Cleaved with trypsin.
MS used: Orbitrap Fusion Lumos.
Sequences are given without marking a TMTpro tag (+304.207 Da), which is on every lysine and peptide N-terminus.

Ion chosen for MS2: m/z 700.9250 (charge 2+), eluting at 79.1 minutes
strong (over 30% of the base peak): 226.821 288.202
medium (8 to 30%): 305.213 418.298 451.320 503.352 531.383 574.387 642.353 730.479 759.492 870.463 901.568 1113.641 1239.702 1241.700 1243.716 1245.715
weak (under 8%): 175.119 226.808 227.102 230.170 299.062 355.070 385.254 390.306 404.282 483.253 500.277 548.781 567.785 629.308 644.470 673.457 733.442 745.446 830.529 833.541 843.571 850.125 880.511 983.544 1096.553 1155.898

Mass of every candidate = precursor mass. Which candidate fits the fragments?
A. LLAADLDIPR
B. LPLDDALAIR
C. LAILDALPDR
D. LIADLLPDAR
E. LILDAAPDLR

Pick E, LILDAAPDLR.

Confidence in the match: near certain
Annotation: {"175.119": "y1", "288.202": "y2", "305.213": "cleaved tag", "390.306": "a1", "418.298": "b1", "483.253": "y4-NH3", "500.277": "y4", "531.383": "b2", "642.353": "y6", "644.470": "b3", "759.492": "b4", "830.529": "b5", "870.463": "y8", "901.568": "b6", "983.544": "y9", "1113.641": "b8"}